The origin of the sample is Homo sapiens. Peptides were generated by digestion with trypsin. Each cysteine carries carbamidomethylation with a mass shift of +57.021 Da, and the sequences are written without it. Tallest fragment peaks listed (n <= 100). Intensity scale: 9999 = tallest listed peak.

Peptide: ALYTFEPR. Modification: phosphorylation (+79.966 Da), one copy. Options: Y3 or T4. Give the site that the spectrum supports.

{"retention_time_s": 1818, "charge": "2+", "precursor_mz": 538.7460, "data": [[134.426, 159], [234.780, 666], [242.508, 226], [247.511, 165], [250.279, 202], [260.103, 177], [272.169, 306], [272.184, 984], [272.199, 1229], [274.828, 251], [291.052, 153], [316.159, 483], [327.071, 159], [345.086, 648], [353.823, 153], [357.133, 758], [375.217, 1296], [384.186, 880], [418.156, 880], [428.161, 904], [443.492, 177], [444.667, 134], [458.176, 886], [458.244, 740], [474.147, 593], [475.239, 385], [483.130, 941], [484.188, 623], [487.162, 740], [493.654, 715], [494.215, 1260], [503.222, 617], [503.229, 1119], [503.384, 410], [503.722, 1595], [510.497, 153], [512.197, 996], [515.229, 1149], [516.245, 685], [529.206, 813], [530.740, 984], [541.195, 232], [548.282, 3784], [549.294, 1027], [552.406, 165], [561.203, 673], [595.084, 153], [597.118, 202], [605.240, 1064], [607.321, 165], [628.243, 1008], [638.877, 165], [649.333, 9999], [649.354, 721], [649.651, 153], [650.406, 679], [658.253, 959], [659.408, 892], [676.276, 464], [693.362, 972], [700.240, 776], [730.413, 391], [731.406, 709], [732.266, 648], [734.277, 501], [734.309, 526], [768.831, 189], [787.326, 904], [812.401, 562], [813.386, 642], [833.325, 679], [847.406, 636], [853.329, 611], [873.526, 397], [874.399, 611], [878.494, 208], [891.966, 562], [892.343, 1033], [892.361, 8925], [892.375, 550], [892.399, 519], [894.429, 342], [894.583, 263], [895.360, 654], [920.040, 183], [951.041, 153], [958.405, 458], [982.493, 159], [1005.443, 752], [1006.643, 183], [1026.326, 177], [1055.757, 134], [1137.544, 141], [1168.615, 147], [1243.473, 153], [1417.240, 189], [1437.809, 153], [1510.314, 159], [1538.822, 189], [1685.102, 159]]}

The peptide is ALY(ph)TFEPR, with the modification on Y3. The evidence from b3 at 428.161 and y5 at 649.333 fits Y3 and not T4.

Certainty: 99%
Assignments: y2 at 272.169; y5-H2O++ at 316.159; internal Y(ph)T at 345.086; y3-NH3 at 384.186; b3 at 428.161; y7-H2O++ at 494.215; y7++ at 503.229; b4 at 529.206; y4 at 548.282; internal LY(ph)TF at 605.240; y5 at 649.333; b5-H2O at 658.253; b5 at 676.276; y6 at 892.361; y7 at 1005.443